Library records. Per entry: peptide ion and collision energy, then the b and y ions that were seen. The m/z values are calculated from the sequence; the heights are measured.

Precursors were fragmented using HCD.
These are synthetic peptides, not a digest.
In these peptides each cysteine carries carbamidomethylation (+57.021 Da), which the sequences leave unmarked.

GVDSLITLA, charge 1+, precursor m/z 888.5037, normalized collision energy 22
(203.139;2) = y2
(304.187;3) = y3
(359.156;3) = b4
(417.271;10) = y4
(472.240;42) = b5
(585.324;74) = b6
(617.387;1) = y6
(686.372;77) = b7
(799.456;100) = b8

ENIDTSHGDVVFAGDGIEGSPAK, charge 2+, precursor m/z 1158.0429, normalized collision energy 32
(147.113;21) = y1
(218.150;12) = y2
(244.093;20) = b2
(315.203;100) = y3
(402.235;22) = y4
(459.256;43) = y5
(472.204;6) = b4
(588.299;30) = y6
(660.284;5) = b6
(701.383;5) = y7
(758.404;52) = y8
(779.344;17) = b15++
(797.342;14) = b7
(807.855;6) = b16++
(828.405;42) = y17++
(854.364;8) = b8
(871.921;6) = y18++
(873.431;9) = y9
(922.445;33) = y19++
(930.453;40) = y10
(969.391;42) = b9
(979.958;16) = y20++
(1001.490;38) = y11
(1036.500;5) = y21++
(1068.459;47) = b10
(1093.522;5) = y22++
(1148.558;68) = y12
(1167.528;48) = b11
(1247.627;44) = y13
(1314.596;26) = b12
(1346.695;21) = y14
(1385.633;25) = b13
(1442.655;5) = b14
(1461.722;11) = y15
(1518.743;59) = y16
(1557.682;24) = b15
(1614.703;6) = b16
(1655.802;21) = y17
(1727.787;11) = b17
(1742.834;15) = y18
(1958.909;5) = y20

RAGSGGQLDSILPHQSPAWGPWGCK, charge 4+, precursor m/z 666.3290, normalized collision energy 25
(147.113;6) = y1
(307.654;15) = b7++
(324.152;24) = y5++
(352.663;12) = y6++
(364.165;5) = y3
(364.196;6) = b8++
(372.199;5) = b4
(421.709;9) = b9++
(429.220;11) = b5
(445.703;13) = y7++
(465.225;14) = b10++
(486.242;21) = b6
(521.767;6) = b11++
(529.747;12) = y9++
(550.244;7) = y4
(578.309;9) = b12++
(614.300;100) = b7
(647.297;28) = y5
(704.318;22) = y6
(727.385;14) = b8
(754.349;59) = y13++
(759.395;9) = b15++
(810.891;25) = y14++
(867.433;14) = y15++
(886.956;26) = b18++
(890.398;11) = y7
(910.949;37) = y16++
(968.462;55) = y17++
(1025.004;17) = y18++
(1058.488;11) = y9
(1155.612;6) = b12

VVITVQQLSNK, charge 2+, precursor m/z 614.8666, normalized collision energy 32
(147.113;9) = y1
(199.144;100) = b2
(261.156;13) = y2
(312.228;12) = b3
(348.188;20) = y3
(408.732;3) = y7++
(413.276;10) = b4
(461.272;23) = y4
(512.344;2) = b5
(515.798;6) = y9++
(589.330;13) = y5
(717.389;38) = y6
(768.461;2) = b7
(816.457;43) = y7
(917.505;91) = y8
(1030.589;90) = y9
(1129.658;5) = y10

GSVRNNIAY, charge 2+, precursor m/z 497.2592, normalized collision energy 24
(145.061;1) = b2
(182.081;100) = y1
(244.129;1) = b3
(253.118;83) = y2
(314.662;7) = b6++
(366.202;2) = y3
(371.204;55) = b7++
(375.698;2) = y6++
(400.230;3) = b4
(406.722;40) = b8++
(425.233;1) = y7++
(480.245;1) = y4
(514.273;1) = b5
(594.288;1) = y5
(628.316;26) = b6
(741.400;98) = b7
(750.389;3) = y6
(812.437;93) = b8
(849.458;1) = y7